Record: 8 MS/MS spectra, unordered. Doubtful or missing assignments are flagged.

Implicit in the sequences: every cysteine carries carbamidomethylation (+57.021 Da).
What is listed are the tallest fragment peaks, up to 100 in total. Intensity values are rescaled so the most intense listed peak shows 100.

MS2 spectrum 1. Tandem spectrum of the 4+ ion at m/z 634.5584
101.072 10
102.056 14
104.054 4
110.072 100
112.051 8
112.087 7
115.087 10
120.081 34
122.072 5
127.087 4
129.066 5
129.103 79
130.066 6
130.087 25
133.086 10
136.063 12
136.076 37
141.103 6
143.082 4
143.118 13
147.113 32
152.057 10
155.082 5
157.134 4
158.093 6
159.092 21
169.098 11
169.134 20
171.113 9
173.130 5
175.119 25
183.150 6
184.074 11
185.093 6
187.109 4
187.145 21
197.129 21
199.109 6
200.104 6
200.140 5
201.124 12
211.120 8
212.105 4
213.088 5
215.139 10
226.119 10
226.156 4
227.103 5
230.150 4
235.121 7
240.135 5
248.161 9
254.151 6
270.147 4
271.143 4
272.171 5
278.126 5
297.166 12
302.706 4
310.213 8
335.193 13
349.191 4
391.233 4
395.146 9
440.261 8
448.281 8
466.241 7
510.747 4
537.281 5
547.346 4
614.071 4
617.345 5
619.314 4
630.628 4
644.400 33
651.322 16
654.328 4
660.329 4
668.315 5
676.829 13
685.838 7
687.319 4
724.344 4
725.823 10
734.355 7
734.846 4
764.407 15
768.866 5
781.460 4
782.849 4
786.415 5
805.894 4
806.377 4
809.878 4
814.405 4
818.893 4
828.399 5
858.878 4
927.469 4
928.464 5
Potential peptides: {"ARS(+79.97)PERLESTGADNSTHPVISTK via the M+2 peak": "likely", "ARSPERLES(+79.97)TGADNSTHPVISTK via the M+2 peak": "unlikely", "ARSPERLEST(+79.97)GADNSTHPVISTK via the M+2 peak": "unlikely"}
Assignments (best match):
H immonium	110.072
y1-H2O	129.103
y6	644.400
y1	147.113
y1-NH3	130.087
y3-H2O²⁺	159.092
E immonium	102.056
b13-H3PO4²⁺	676.829
y3	335.193
b3-H3PO4	297.166
b13²⁺	725.823
y2	248.161
b3	395.146
b2-NH3	211.120
y4	448.281
int PVI	310.213
R-NH3 immonium	112.087
b12²⁺	668.315
b12-H3PO4²⁺	619.314
y7	781.460
y7²⁺	391.233
y5	547.346
b14²⁺	782.849
y2-H2O	230.150

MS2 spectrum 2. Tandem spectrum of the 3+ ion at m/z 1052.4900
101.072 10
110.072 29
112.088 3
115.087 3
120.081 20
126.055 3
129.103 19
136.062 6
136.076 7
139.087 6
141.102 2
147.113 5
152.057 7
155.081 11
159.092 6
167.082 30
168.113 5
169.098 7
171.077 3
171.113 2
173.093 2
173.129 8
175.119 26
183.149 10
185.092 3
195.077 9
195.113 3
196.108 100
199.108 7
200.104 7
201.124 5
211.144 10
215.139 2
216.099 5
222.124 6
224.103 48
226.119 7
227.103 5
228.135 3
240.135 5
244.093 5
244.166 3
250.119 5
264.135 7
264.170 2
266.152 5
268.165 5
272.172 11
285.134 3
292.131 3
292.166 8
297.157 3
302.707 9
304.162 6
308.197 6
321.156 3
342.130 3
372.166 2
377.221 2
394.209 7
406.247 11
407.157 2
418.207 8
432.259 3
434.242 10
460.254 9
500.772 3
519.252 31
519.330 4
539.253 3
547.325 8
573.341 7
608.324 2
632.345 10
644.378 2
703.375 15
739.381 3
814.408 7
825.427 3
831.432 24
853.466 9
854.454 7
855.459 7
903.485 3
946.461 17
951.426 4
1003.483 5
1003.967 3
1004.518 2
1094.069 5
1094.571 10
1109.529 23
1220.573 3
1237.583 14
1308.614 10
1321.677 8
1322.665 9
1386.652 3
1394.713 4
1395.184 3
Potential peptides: {"TS(+79.97)PPLLANWAHFTNNTAQYDQAITNER via the M+2 peak": "possible", "TSPPLLANWAHFT(+79.97)NNTAQYDQAITNER via the M+2 peak": "unlikely", "T(+79.97)SPPLLANWAHFTNNTAQYDQAITNER via the M+2 peak": "unlikely", "TSPPLLANWAHFTNNT(+79.97)AQYDQAITNER via the M+2 peak": "unlikely"}
Assignments (best match):
y4	519.252
H immonium	110.072
y1	175.119
y7	831.432
y9	1109.529
F immonium	120.081
y8	946.461
y6	703.375
y10	1237.583
y5	632.345
y11	1308.614
Q immonium	101.072
y3	418.207
Y immonium	136.076
y7-NH3	814.408
int PPL	308.197
W immonium	159.092
y2	304.162
R-NH3 immonium	112.088
b2-H3PO4	171.077
int QYD	407.157
int ANW	372.166

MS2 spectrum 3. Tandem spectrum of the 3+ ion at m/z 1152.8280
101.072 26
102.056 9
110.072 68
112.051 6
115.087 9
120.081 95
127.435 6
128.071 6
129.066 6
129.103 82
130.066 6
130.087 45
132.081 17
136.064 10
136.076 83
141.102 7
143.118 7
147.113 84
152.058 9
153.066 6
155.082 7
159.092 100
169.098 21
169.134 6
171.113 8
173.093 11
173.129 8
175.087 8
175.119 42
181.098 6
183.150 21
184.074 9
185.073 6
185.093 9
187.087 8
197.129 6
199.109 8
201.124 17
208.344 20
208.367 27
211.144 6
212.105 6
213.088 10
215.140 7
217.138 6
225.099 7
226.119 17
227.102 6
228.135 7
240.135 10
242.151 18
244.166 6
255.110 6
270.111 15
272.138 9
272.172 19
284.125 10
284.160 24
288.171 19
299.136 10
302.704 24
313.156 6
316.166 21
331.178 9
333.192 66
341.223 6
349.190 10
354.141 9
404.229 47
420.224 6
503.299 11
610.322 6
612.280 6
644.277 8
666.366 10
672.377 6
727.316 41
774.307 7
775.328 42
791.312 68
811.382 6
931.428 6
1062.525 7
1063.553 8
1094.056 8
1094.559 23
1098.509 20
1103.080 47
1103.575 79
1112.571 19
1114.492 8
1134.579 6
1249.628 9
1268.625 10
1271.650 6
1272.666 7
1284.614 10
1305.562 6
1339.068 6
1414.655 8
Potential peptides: {"DRTGM(+15.99)MT(+79.97)PGDFASLQESHEGLSTEDYVAWK via the M+2 peak": "likely", "DRT(+79.97)GMM(+15.99)TPGDFASLQESHEGLSTEDYVAWK via the M+2 peak": "unlikely", "DRT(+79.97)GM(+15.99)MTPGDFASLQESHEGLSTEDYVAWK via the M+2 peak": "unlikely"}
Assignments (best match):
W immonium	159.092
F immonium	120.081
y1	147.113
Y immonium	136.076
y1-H2O	129.103
H immonium	110.072
b7-H3PO4	791.312
y2	333.192
y3	404.229
y1-NH3	130.087
Q immonium	101.072
y2-NH3	316.166
y9	1098.509
int LQ	242.151
int SL	201.124
int PGD	270.111
y4	503.299
y5	666.366
y11	1268.625
b2	272.138
E immonium	102.056
int ESH	354.141
int GL	171.113
int SL-CO	173.129
int SH	225.099
int PG	155.082
int GL-CO	143.118
b2-NH3	255.110
y14²⁺	811.382
y16-NH3²⁺	931.428

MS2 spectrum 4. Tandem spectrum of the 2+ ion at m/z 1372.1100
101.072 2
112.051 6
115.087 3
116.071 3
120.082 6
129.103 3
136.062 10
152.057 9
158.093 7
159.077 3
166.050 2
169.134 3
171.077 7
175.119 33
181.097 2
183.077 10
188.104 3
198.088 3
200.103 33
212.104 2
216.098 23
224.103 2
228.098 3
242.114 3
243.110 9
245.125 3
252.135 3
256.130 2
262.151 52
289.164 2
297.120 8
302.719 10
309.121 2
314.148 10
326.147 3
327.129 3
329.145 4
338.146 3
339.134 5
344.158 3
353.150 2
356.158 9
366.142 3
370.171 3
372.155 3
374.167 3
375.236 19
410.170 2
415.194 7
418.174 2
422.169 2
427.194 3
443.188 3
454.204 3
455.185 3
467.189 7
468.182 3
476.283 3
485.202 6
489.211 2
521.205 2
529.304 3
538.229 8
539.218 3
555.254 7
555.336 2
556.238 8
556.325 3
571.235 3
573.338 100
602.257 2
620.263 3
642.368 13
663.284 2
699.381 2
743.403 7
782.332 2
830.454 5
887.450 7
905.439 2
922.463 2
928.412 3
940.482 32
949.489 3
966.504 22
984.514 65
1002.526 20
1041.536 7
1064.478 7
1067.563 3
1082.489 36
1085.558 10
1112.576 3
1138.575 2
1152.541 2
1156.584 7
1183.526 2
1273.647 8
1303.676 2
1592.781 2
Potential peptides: {"AQNTGTSTGSFGSGSFATPGSTS(+79.97)PTLSR via the M+2 peak": "probable"}
Assignments:
y5	573.338
y10-H3PO4	984.514
y2	262.151
y10	1082.489
y1	175.119
b2	200.103
int NT	216.098
y3	375.236
b2-NH3	183.077
y11-H3PO4	1085.558
b3	314.148
int QN	243.110
b3-NH3	297.120
b6-NH3	556.238
y7-H3PO4	743.403
y1-NH3	158.093
b6-H2O	555.254
y10-H2O	1064.478
b4	415.194
F immonium	120.082
int TG	159.077
y8	928.412
int QNT	344.158
y2-NH3	245.125
int NT-H2O	198.088
int NT-CO	188.104
int PGS	242.114
int NTGT	374.167
b5-H2O	454.204
int QNT-H2O	326.147
y4	476.283
b5-NH3	455.185
Q immonium	101.072
y13-H3PO4	1303.676
int PGS-H2O	224.103
y11	1183.526
int TPG	256.130

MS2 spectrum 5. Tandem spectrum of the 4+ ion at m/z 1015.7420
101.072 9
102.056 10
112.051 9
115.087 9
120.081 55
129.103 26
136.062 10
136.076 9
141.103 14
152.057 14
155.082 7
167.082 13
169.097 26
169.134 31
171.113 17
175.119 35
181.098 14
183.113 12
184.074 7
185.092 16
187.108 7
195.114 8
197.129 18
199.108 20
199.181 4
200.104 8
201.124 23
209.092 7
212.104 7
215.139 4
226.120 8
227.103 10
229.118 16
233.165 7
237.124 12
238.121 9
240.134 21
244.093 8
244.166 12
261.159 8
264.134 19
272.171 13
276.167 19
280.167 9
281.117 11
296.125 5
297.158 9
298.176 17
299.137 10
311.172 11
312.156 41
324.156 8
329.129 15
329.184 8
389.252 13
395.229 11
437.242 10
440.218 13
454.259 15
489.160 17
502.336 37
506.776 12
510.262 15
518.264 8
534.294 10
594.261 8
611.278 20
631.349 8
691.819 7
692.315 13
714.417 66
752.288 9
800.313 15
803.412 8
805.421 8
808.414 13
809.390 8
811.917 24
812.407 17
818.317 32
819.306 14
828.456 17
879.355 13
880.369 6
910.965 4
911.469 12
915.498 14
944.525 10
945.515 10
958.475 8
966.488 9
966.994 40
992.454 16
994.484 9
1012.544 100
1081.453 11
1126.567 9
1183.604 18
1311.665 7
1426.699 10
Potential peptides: {"LSEPACCPPS(+79.97)PPPPEIITTLPTPVDQGNPSNPDLLTR via the M+2 peak": "likely", "LSEPACCPPSPPPPEIIT(+79.97)TLPTPVDQGNPSNPDLLTR via the M+2 peak": "unlikely", "LSEPACCPPSPPPPEIITT(+79.97)LPTPVDQGNPSNPDLLTR via the M+2 peak": "unlikely"}
Assignments (best match):
y9	1012.544
y6	714.417
b3-H2O	312.156
y4	502.336
y1	175.119
b7	818.317
y15²⁺	811.917
b2	201.124
int PVDQGN	611.278
y2	276.167
y11	1183.604
int TPV	298.176
int PACC	489.160
y7	828.456
b7-H2O	800.313
int PAC	329.129
y8	915.498
y3	389.252
int PVDQ	440.218
y17²⁺+i	911.469
b2-H2O	183.113
y9²⁺	506.776
b10-H3PO4	1081.453
int PTPV	395.229
y13	1426.699
int NPS	299.137
int PPEI	437.242
int PPPEI	534.294
E immonium	102.056
int TPV-H2O	280.167
Q immonium	101.072
int PPPPE	518.264
int PPE	324.156
int PPPPEI	631.349
y12	1311.665
y17²⁺	910.965

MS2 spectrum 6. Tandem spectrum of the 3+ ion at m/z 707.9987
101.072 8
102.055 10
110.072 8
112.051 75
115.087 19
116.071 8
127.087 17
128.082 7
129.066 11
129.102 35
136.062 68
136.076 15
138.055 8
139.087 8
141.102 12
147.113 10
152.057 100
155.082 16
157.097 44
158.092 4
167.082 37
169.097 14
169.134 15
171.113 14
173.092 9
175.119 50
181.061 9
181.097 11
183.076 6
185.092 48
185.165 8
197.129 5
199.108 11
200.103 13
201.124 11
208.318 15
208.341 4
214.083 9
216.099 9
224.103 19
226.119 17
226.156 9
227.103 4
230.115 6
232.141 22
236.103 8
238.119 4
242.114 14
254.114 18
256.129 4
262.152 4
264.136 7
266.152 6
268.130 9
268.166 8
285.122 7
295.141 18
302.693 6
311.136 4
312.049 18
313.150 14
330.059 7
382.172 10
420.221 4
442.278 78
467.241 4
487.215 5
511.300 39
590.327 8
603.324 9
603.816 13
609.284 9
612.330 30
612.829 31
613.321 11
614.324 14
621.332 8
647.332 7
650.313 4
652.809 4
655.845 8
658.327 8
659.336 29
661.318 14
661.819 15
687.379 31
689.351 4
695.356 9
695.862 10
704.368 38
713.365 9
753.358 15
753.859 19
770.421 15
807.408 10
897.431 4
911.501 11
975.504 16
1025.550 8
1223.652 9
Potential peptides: {"AGPSSSGAPSPTNGGSAKS(+79.97)PLGR via the M+2 peak": "confident"}
Assignments:
y4	442.278
y1	175.119
y5-H3PO4	511.300
y15-H3PO4²⁺	704.368
y13-H3PO4²⁺+i	612.829
y13-H3PO4²⁺	612.330
y2	232.141
y15²⁺+i	753.859
int GPS-H2O	224.103
b4-H2O	295.141
b3	226.119
y13²⁺+i	661.819
y15²⁺	753.358
b4	313.150
int GPS	242.114
y13²⁺	661.318
b2	129.066
y10-H3PO4	911.501
b5-H2O	382.172
int SGA	216.099
y13-H3PO4	1223.652
y14-H3PO4²⁺	655.845
a2	101.072
y11-H3PO4	1025.550
int PLG	268.166
b6	487.215
y1-NH3	158.092
int APS-H2O	238.119
int APS	256.129
y13-NH3²⁺	652.809

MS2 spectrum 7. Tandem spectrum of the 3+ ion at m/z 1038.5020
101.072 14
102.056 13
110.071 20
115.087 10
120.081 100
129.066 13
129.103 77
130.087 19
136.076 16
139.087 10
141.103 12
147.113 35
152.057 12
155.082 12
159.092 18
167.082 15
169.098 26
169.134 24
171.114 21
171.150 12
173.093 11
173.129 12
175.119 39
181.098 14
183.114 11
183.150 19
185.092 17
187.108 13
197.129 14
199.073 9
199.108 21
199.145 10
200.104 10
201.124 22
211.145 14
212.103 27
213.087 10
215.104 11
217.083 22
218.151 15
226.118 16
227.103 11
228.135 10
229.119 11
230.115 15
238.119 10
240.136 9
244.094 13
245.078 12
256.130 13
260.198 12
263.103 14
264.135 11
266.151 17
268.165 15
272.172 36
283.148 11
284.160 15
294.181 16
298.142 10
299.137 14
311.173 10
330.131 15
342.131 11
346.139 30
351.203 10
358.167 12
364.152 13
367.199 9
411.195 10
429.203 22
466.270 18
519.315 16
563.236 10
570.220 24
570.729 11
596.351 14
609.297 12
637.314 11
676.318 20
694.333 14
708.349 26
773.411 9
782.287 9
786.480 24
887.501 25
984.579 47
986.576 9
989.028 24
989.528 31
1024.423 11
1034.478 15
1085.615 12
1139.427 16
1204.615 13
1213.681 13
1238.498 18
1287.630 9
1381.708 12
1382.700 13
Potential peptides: {"NRS(+79.97)TENLEDVFDTVAGAGATPTPAVTTVAK via the M+1 peak": "possible", "NRST(+79.97)ENLEDVFDTVAGAGATPTPAVTTVAK via the M+1 peak": "unlikely"}
Assignments (best match):
F immonium	120.081
y1-H2O	129.103
y10	984.579
y1	147.113
int FDT-H2O	346.139
int GAT-H2O	212.103
y8	786.480
b9²⁺	570.220
y2-NH3	201.124
y1-NH3	130.087
b10	1238.498
int PTPAV	466.270
b9	1139.427
y5	519.315
y2	218.151
int GAT	230.115
int PAV	268.165
int FDT	364.152
E immonium	102.056
y13	1213.681
y11	1085.615
b8	1024.423
int VAG	228.135
int AGA	200.104
b6	782.287
int PTPA	367.199
y26²⁺	1287.630

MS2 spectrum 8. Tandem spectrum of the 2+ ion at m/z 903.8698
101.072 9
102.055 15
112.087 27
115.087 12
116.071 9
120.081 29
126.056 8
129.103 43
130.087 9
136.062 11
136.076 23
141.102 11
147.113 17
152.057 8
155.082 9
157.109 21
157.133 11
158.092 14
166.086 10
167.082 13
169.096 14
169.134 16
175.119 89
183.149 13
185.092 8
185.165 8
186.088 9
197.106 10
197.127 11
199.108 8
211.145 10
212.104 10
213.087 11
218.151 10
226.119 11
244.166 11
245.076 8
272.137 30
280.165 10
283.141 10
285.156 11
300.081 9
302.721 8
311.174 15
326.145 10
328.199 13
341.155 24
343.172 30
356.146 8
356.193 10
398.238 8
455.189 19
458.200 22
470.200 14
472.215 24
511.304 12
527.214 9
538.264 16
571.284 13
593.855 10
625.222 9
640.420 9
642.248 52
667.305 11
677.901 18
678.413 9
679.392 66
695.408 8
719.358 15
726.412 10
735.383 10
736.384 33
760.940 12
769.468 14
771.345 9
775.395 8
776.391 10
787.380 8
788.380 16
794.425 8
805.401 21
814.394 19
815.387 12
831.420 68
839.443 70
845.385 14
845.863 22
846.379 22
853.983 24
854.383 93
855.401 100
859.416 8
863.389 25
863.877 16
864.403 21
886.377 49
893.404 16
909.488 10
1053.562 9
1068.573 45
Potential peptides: {"RDS(+79.97)EMLTPEEYAER via the M+1 peak": "possible", "RDSEMLT(+79.97)PEEYAER via the M+1 peak": "unlikely"}
Assignments (best match):
precursor-H3PO4²⁺	854.383
y1	175.119
b2	272.137
R-NH3 immonium	112.087
b3-H3PO4	341.155
Y immonium	136.076
y1-H2O	157.109
y4	538.264
y7	893.404
E immonium	102.055
b4-H3PO4	470.200
y1-NH3	158.092
b7-H3PO4	815.387
y5	667.305

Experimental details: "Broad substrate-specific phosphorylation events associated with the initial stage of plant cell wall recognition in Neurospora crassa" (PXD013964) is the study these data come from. Sampled organism(s): Neurospora crassa. Proteolysis was carried out with trypsin. Measurements were performed with Q Exactive as the instrument.